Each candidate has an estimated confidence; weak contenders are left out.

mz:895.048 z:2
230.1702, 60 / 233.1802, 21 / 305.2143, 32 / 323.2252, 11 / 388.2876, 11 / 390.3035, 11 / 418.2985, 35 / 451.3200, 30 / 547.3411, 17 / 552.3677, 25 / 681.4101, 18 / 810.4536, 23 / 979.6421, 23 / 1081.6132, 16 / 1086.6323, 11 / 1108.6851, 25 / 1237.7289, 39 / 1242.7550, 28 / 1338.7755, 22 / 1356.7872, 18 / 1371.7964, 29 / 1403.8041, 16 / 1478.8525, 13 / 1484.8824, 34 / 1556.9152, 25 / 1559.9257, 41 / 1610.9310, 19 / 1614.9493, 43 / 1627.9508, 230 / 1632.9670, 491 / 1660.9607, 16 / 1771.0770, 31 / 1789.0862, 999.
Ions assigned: y1 (451.3200), y2 (552.3677), y3 (681.4101), y4 (810.4536), y5 (1242.7550), y6 (1371.7964), b1 (418.2985), b2 (547.3411), b3 (979.6421), b4 (1108.6851), b5 (1237.7289), b6 (1338.7755), a1 (390.3035), parent (1789.0862), whole tag (305.2143)
Peptide matches: {"[+304.2071]-LEK[+304.2071]EETK[+304.2071]": "highly likely, 90%"}
Monoisotopic mass: 1788.0815 Da; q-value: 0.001

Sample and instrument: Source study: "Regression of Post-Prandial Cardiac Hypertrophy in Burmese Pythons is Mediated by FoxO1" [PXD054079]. Taxon: Python bivittatus. Peptides were generated by digestion with trypsin. The peptides were measured on Q Exactive HF-X. Multiply charged fragments may be listed at their singly charged m/z, since the data were charge-deconvoluted.